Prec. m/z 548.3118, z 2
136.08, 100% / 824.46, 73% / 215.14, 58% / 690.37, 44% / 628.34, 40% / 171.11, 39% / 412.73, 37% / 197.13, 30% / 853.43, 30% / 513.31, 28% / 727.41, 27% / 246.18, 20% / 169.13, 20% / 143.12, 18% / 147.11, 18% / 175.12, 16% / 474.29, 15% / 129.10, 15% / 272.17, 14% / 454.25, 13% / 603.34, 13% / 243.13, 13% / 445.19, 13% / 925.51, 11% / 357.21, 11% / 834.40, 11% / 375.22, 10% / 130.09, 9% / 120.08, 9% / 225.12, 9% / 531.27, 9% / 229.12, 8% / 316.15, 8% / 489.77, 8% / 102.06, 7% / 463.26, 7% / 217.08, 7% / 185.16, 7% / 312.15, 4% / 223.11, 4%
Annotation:
| m/z | ion |
|---|---|
| 175.12 | y1 |
| 272.17 | y2 |
| 513.31 | y4 |
| 628.34 | y5 |
| 727.41 | y6 |
| 412.73 | y7 2+ |
| 925.51 | y8 |
| 463.26 | y8 2+ |
| 171.11 | b2 |
| 454.25 | y8-H2O 2+ |
| 489.77 | y9-H2O 2+ |
| 143.12 | a2 |
| 312.15 | int(PVD) |
Candidate: VATPVDQLPR (0.50); VATPVDQIPR (0.50)
Neutral mass: 1094.609 Da
Probably mixed in: ELYSEVEVK/2 at m/z 548.28, with y1 147.11, b2 243.13, y2 246.18, y3 375.22, y4 474.29, y5 603.34, y6 690.37, y7 853.43

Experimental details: enzyme=trypsin. Instrument = Q Exactive.